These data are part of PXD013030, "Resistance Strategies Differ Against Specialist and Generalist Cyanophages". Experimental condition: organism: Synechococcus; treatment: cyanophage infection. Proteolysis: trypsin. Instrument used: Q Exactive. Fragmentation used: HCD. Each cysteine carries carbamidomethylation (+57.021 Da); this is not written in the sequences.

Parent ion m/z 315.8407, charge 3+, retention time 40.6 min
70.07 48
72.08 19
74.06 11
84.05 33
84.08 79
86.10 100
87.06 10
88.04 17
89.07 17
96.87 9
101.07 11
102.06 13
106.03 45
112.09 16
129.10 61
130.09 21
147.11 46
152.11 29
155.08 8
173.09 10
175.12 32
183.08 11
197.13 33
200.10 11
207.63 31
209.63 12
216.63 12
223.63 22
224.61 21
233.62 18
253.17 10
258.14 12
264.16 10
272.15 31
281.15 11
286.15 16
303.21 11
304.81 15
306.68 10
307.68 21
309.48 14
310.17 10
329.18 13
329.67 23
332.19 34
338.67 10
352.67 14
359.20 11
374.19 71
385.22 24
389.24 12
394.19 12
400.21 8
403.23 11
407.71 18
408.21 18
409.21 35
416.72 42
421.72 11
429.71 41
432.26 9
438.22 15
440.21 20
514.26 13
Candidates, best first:
1. IRDEERK: 0.90
Mods: none | Elemental formula: C38H68N14O14 | Precursor mass error: -3.9 ppm | Observed mass: 944.500 Da
Peak identities:
ion	m/z
imm L/I	86.10
imm K-NH3	84.08
y1-H2O	129.10
y1	147.11
y6(2+)	416.72
imm E-H2O	84.05
y3-H2O(2+)	207.63
y4-H2O(2+)	272.15
y2(2+)	152.11
b3	385.22
y1-NH3	130.09
y6-NH3(2+)	408.21
y6-H2O(2+)	407.71
imm D	88.04
imm R-NH3	112.09
b4	514.26
imm E	102.06
y3(2+)	216.63
y1(2+)	74.06
y2	303.21
y4(2+)	281.15
b2-NH3	253.17
y3	432.26
b6(2+)	400.21